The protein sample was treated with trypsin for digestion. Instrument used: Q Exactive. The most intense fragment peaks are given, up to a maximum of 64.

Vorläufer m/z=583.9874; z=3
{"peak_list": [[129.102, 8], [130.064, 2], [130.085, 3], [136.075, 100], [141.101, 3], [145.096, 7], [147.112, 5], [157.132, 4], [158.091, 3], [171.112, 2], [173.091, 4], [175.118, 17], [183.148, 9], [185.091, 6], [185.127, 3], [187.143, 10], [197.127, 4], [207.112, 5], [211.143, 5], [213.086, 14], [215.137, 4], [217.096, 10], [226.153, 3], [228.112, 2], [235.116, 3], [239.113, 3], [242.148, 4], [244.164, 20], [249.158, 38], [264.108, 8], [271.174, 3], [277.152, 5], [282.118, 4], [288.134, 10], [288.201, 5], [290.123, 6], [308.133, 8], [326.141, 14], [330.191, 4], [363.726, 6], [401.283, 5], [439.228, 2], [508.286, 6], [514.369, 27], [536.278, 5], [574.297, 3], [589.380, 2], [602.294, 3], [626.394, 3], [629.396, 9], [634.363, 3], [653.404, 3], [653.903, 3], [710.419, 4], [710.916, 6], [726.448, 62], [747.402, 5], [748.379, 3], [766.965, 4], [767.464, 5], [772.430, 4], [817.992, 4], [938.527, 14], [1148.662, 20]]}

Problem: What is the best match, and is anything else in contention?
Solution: YLSTHPLPDPDLLIR
How sure: 99%

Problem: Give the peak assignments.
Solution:
175.12 y1
288.20 y2
401.28 y3
514.37 y4
629.40 y5
726.45 y6
363.73 y6++
938.53 y8
1148.66 y10
277.15 b2
602.29 b5
158.09 y1-NH3
271.17 y2-NH3
634.36 y11-H2O++
249.16 a2
574.30 a5
183.15 int(PL-CO)
185.09 int(PD-CO)
211.14 int(PL)
213.09 int(PD)
235.12 int(HP)
239.11 int(TH)
439.23 int(LSTH)
136.08 imm(Y)